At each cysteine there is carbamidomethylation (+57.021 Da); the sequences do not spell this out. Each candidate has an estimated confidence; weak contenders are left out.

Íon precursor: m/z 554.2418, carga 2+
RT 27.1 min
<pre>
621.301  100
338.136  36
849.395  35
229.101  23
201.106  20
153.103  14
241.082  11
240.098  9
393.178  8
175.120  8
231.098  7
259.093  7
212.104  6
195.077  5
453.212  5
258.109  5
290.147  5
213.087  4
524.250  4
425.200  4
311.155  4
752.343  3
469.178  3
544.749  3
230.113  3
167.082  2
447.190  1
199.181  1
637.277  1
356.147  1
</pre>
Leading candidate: Q[Deamidated]EPMPAYDR
P(correct): 99%
Modified residues: deamidation on Q1
Chemical formula: C47H70N12O17S
Calculated mass: 1106.4703 Da
Matched intensity: 82%
Backbone bonds with an ion: 7 of 8
Source protein: Receptor-type tyrosine-protein phosphatase U (PTPRU, Q92729)
Precursor neutral mass: 1106.469 Da
Assigned peaks: 175.120 [y1], 201.106 [internal PM-CO], 229.101 [internal PM], 231.098 [a2], 241.082 [b2-H2O], 259.093 [b2], 290.147 [y2], 311.155 [y5++], 338.136 [b3-H2O], 356.147 [b3], 425.200 [y7++], 447.190 [internal PAYD], 453.212 [y3], 469.178 [b4-H2O], 524.250 [y4], 621.301 [y5], 752.343 [y6], 849.395 [y7]

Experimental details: Species sampled: Homo sapiens. Proteolysis was carried out with trypsin. Fragmentation was done with HCD.